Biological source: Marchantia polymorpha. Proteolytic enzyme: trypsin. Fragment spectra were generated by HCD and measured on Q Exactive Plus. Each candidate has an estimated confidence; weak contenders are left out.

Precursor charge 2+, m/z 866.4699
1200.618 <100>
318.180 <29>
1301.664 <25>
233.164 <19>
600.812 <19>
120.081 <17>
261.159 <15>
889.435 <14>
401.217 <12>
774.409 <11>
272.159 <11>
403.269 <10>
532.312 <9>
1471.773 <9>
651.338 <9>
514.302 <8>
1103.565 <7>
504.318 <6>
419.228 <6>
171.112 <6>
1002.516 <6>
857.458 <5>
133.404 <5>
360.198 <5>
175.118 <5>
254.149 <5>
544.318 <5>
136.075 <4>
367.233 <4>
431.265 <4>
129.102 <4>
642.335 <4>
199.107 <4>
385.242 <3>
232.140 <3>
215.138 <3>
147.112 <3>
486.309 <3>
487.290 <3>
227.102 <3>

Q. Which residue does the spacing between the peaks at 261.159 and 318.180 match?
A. Gap of 57.021 observed, consistent with residue mass 57.021 for glycine (G).

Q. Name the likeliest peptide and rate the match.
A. {"FLGLTPTIDTEAIQGR": "99%"}

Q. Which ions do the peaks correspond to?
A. 175.118 (y1+ +R); 232.140 (y2+ +G); 360.198 (y3+ +Q); 544.318 (y5+ +AI); 774.409 (y7+ +TE); 889.435 (y8+ +D); 1002.516 (y9+ +I); 1103.565 (y10+ +T); 1200.618 (y11+ +P); 600.812 (y11++); 1301.664 (y12+ +T); 651.338 (y12++); 1471.773 (y14+ +GL); 261.159 (b2+ +FL); 318.180 (b3+ +G); 431.265 (b4+ +L); 532.312 (b5+ +T); 642.335 (y12-H2O++); 514.302 (b5-H2O+); 233.164 (a2+); 403.269 (a4+); 504.318 (a5+); 857.458 (precursor-H2O++); 171.112 (internal-LG); 199.107 (internal-TP); 215.138 (internal-LT); 254.149 (internal-GLT-H2O); 272.159 (internal-GLT); 385.242 (internal-LGLT); 120.081 (imm F)

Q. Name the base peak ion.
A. m/z 1200.618, ion y11+, the last 11 residues (PTIDTEAIQGR), charge 1+.

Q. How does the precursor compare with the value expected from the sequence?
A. The deviation from the calculated m/z of 866.4674 is +2.9 ppm.

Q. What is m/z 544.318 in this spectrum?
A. For m/z 544.318, the assignment is y5+: the last 5 residues (AIQGR), charge 1+.

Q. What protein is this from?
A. AUGMIN subunit 7 (AXG93_3102s1180, A0A176WA45), residues 96 to 111.